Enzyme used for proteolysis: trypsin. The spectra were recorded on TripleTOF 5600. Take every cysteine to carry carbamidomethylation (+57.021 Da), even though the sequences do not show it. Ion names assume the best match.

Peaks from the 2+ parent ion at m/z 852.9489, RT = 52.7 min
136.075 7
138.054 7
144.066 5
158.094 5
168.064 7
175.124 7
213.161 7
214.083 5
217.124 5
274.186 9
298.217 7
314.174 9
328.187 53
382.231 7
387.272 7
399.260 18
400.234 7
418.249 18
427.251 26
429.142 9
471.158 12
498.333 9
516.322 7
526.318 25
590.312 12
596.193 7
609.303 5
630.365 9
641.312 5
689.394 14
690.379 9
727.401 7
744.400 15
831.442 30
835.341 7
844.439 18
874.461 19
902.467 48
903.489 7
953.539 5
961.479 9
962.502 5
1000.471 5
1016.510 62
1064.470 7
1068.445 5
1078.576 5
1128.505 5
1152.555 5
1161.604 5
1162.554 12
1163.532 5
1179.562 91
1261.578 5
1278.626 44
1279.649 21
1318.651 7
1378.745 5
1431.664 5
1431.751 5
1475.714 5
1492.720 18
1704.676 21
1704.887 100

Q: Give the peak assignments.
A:
mz,ion
274.186,y2
387.272,y3
516.322,y4
630.365,y5
744.400,y6
831.442,y7
902.467,y8
1016.510,y9
1179.562,y10
1278.626,y11
1492.720,y13
213.161,b2
328.187,b3
427.251,b4
526.318,b5
689.394,b6
874.461,b8
1318.651,b12
158.094,y1-NH3
1162.554,y10-NH3
1475.714,y13-NH3
399.260,a4
844.439,p-NH3++
1704.887,p
136.075,immonium Y

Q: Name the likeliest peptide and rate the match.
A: VLDVVYNASNNELVR (high)

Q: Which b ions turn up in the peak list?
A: b2, b3, b4, b5, b6, b8 and b12.